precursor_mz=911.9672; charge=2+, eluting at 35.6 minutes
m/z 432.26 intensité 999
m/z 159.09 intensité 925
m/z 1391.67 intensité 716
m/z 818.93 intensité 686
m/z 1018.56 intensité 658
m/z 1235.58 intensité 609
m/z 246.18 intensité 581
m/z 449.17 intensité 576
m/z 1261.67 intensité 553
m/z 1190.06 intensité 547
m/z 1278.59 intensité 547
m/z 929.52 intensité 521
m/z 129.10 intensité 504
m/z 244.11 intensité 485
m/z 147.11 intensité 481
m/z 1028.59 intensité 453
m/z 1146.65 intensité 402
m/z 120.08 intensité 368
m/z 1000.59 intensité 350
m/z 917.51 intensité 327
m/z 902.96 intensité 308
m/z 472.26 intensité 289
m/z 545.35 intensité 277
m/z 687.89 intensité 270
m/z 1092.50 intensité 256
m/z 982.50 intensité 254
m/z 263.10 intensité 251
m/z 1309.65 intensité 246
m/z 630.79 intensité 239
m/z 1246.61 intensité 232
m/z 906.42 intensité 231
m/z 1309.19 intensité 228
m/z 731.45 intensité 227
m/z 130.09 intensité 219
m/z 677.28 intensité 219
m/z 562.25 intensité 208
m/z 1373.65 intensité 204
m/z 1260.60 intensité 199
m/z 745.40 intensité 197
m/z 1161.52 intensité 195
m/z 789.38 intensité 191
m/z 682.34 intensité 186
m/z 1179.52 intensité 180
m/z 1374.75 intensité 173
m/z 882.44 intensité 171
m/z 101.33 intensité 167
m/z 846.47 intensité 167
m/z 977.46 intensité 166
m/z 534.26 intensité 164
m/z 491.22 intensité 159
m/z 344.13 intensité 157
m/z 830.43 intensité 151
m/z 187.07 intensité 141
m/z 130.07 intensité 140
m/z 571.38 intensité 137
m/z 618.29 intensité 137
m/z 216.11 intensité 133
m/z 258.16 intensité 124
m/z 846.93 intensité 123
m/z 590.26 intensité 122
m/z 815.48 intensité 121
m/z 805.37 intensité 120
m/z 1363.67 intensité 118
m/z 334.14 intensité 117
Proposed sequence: ADFDLDKTADSVIWVK
Posterior probability: 99%
Other contenders: none
PTMs: none
Calculated mass: 1821.9149 Da
Mass error: +2.7 ppm
Explained intensity: 68%
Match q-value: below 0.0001
From protein: Nucleotidyl transferase (Celly_1397, F0RHW0)
Taxon: Cellulophaga lytica
Precursor neutral mass: 1821.920 Da
Residues the ladder does not order: A1-D2
Fragment assignments: 147.11 [y1], 246.18 [y2], 432.26 [y3], 545.35 [y4], 731.45 [y6], 846.47 [y7], 917.51 [y8], 1018.56 [y9], 1146.65 [y10], 1261.67 [y11], 1374.75 [y12], 687.89 [y12 2+], 745.40 [y13 2+], 818.93 [y14 2+], 187.07 [b2], 334.14 [b3], 449.17 [b4], 562.25 [b5], 677.28 [b6], 805.37 [b7], 906.42 [b8], 977.46 [b9], 1092.50 [b10], 1179.52 [b11], 590.26 [b11 2+], 1278.59 [b12], 1391.67 [b13], 789.38 [b14 2+], 129.10 [y1-H2O], 130.09 [y1-NH3], 1161.52 [b11-H2O], 630.79 [b12-H2O 2+], 1373.65 [b13-H2O], 534.26 [a5], 902.96 [precursor-H2O 2+], 263.10 [internal-DF], 491.22 [internal-DFDL], 120.08 [immonium F], 159.09 [immonium W]

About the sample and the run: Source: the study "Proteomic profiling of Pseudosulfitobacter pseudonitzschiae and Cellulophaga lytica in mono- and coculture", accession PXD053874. The study's record names Cellulophaga lytica and Pseudosulfitobacter pseudonitzschiae. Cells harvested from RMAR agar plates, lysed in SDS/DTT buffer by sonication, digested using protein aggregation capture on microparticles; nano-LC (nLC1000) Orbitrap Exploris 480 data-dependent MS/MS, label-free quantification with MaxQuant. Sample details: material: cells from agar colonies; medium: RMAR agar (1.2% agar). Cleavage enzyme: trypsin. MS instrument: Orbitrap Exploris 480 | fragmentation: HCD.